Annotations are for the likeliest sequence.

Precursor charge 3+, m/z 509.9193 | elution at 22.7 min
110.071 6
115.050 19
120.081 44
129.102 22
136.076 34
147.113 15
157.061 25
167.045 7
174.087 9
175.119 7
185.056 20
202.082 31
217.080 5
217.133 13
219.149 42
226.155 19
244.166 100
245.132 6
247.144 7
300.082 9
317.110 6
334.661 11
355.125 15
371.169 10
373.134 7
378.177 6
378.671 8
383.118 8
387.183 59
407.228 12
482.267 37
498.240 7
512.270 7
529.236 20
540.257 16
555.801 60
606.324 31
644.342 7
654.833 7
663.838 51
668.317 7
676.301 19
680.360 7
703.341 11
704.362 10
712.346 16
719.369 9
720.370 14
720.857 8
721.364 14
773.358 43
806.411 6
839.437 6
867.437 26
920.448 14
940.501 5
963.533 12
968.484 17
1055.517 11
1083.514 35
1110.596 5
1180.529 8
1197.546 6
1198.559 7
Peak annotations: 147.113 [y1+] | 244.166 [y2+] | 407.228 [y3+] | 963.533 [y8+] | 482.267 [y8++] | 1110.596 [y9+] | 555.801 [y9++] | 606.324 [y10++] | 663.838 [y11++] | 720.857 [y12++] | 202.082 [b2+] | 317.110 [b3+] | 129.102 [y1-H2O+] | 226.155 [y2-H2O+] | 654.833 [y11-H2O++] | 712.346 [y12-NH3++] | 185.056 [b2-NH3+] | 300.082 [b3-NH3+] | 174.087 [a2+] | 217.080 [internal DT] | 120.081 [immonium F] | 136.076 [immonium Y] | 721.364 [y12++ 13C]
Best candidate: SNDTFSERLAYPK
How sure: 99%
Molecular formula: C67H102N18O23 | Error: -0.3 ppm | Species: Akkermansia muciniphila | Precursor neutral mass: 1526.736 Da | Residues the ladder does not order: S6-A10
Another precursor seems to contribute: FVPFSAHQS, charge 2, m/z 510.25; its peaks: 247.144 [b2+] | 371.169 [y3+] | 529.236 [y5+] | 676.301 [y6+] | 773.358 [y7+]

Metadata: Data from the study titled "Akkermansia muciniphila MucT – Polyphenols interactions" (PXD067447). Organism(s): Akkermansia muciniphila ATCC BAA-835. Sample conditions: strain: MucT (ATCC BAA-835); material: cells; medium: basal medium; treatment: vehicle control; time: 12 h. For digestion, trypsin was used. Instrument = Orbitrap Exploris 480; fragmentation = HCD.